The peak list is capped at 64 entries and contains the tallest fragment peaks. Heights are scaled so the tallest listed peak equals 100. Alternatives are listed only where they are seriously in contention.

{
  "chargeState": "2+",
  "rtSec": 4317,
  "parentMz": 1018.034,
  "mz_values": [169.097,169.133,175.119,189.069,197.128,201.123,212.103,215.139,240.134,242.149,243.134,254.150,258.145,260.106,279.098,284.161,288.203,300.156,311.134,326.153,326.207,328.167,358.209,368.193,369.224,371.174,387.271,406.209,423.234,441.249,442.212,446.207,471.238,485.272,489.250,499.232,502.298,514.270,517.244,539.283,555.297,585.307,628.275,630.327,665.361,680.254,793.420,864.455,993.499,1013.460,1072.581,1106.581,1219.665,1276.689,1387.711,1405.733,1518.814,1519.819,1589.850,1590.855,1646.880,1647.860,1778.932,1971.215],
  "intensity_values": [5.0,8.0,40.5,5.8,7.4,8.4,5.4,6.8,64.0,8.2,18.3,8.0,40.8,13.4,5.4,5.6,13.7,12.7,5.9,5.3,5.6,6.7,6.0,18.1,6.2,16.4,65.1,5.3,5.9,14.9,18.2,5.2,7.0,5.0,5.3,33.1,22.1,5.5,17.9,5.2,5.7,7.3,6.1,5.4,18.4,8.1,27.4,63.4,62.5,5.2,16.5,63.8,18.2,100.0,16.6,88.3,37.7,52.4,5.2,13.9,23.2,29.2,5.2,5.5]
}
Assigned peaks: 175.119 (y1 +R), 288.203 (y2 +L), 387.271 (y3 +V), 502.298 (y4 +D), 665.361 (y5 +Y), 793.420 (y6 +Q), 864.455 (y7 +A), 993.499 (y8 +E), 1106.581 (y9 +L), 1219.665 (y10 +L), 1276.689 (y11 +G), 1405.733 (y12 +E), 1518.814 (y13 +I), 1589.850 (y14 +A), 1646.880 (y15 +G), 258.145 (b3 +GSL), 446.207 (b5 +MG), 517.244 (b6 +A), 630.327 (b7 +I), 485.272 (y4-NH3), 1387.711 (y12-H2O), 240.134 (b3-H2O), 371.174 (b4-H2O), 499.232 (b6-H2O), 489.250 (a6), 189.069 (internal-MG), 201.123 (internal-SL), 215.139 (internal-IE-CO), 242.149 (internal-GAI), 243.134 (internal-IE), 260.106 (internal-MGA), 279.098 (internal-YD), 300.156 (internal-IEG), 1519.819 (y13 M+1)
Possible peptides:
* GSLMGAIEGLLEAQYDVLR - near certain
Calculated mass: 2034.0456 Da; Matched intensity: 79%; Cleavages seen: 16 of 18; Observed mass: 2034.053 Da; Residues the ladder does not order: G1-L3

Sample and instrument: Digested with trypsin. Instrument: Q Exactive; fragmentation: HCD.